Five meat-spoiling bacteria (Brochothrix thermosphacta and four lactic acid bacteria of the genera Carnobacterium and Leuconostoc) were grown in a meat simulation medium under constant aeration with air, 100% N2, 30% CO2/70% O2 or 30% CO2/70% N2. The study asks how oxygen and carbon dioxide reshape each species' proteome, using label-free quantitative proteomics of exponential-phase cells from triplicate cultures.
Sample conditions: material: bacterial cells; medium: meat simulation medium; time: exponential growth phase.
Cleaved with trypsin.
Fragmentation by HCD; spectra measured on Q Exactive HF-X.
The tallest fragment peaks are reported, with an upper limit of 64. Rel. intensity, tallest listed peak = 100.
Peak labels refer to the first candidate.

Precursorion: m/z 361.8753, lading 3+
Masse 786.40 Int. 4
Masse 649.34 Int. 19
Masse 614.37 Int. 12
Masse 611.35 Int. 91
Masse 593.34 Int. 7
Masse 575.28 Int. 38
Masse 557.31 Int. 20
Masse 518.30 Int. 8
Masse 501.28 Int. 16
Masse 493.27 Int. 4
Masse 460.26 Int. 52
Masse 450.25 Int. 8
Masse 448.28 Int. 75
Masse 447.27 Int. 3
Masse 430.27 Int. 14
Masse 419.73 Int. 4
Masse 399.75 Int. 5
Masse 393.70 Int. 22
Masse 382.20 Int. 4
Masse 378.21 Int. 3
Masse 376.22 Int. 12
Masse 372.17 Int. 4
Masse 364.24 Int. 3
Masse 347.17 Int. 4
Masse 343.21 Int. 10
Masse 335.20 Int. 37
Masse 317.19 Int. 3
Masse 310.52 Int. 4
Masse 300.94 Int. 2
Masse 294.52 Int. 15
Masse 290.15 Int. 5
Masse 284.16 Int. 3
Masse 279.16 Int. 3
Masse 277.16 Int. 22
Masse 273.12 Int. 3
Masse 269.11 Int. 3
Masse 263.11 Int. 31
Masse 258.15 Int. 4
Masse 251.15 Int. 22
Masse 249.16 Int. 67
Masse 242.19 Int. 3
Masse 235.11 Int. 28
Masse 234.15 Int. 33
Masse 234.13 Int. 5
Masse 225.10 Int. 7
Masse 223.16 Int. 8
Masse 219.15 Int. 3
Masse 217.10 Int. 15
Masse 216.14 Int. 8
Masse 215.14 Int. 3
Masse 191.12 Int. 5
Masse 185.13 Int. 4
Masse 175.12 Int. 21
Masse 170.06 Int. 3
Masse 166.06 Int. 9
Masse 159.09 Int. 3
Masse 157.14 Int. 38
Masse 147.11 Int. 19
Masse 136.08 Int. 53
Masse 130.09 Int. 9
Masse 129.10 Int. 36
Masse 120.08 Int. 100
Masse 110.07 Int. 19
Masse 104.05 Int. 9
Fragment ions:
147.11 → y1
376.22 → y3
518.30 → y5
649.34 → y6
786.40 → y7
393.70 → y7++
450.25 → y8++
185.13 → b2
129.10 → y1-H2O
130.09 → y1-NH3
258.15 → y2-NH3
157.14 → a2
104.05 → M immonium
110.07 → H immonium
What it could be: {"AILHMAATQK": 0.99}
PTMs: none | Chemical formula: C47H82N14O13S | Monoisotopic mass: 1082.5906 Da | Intensity explained: 19% | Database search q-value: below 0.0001